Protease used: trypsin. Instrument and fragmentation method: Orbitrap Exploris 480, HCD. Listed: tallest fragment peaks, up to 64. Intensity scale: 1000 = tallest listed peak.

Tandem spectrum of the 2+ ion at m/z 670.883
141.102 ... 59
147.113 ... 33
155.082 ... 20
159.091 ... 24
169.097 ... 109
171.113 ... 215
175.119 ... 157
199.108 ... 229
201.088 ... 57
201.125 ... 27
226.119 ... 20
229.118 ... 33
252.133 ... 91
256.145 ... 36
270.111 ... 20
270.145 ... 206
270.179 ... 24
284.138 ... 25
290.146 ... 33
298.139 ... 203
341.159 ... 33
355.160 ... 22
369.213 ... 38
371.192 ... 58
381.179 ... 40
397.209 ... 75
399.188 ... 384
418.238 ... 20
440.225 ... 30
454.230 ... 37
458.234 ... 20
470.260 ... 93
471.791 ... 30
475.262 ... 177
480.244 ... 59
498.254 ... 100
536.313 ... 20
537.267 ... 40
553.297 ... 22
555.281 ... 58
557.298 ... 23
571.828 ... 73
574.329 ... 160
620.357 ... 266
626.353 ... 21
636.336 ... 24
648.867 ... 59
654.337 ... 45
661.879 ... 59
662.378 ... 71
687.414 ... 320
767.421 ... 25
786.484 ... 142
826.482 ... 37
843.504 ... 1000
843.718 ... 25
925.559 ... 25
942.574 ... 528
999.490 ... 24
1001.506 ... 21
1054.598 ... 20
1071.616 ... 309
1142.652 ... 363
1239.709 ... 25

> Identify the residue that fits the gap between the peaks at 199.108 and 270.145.
The spacing comes out at 71.037. That corresponds to alanine (A), residue mass 71.037.

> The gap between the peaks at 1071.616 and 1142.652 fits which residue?
The gap is 71.036, which matches alanine (A), residue mass 71.037.

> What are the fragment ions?
  175.12 y1 +R
  290.15 y2 +D
  418.24 y3 +K
  475.26 y4 +G
  574.33 y5 +V
  687.41 y6 +L
  786.48 y7 +V
  843.50 y8 +G
  942.57 y9 +V
  471.79 y9^2
  1071.62 y10 +E
  536.31 y10^2
  1142.65 y11 +A
  571.83 y11^2
  1239.71 y12 +P
  620.36 y12^2
  199.11 b2 +TP
  270.15 b3 +A
  399.19 b4 +E
  498.25 b5 +V
  555.28 b6 +G
  458.23 y4-17
  826.48 y8-17
  1054.60 y10-17
  252.13 b3-18
  381.18 b4-18
  480.24 b5-18
  537.27 b6-18
  636.34 b7-18
  171.11 a2
  371.19 a4
  470.26 a5
  661.88 parent-18^2
  141.10 internal-PA-28
  169.10 internal-PA
  201.09 internal-AE
  201.13 internal-EV-28
  229.12 internal-EV
  270.18 internal-GVL
  298.14 internal-PAE
  397.21 internal-PAEV
  454.23 internal-PAEVG
  553.30 internal-PAEVGV
  662.38 parent-18^2 iso1

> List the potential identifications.
TPAEVGVLVGKDR 99%

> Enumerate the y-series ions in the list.
y1, y2, y3, y4, y5, y6, y7, y8, y9, y10, y11 and y12.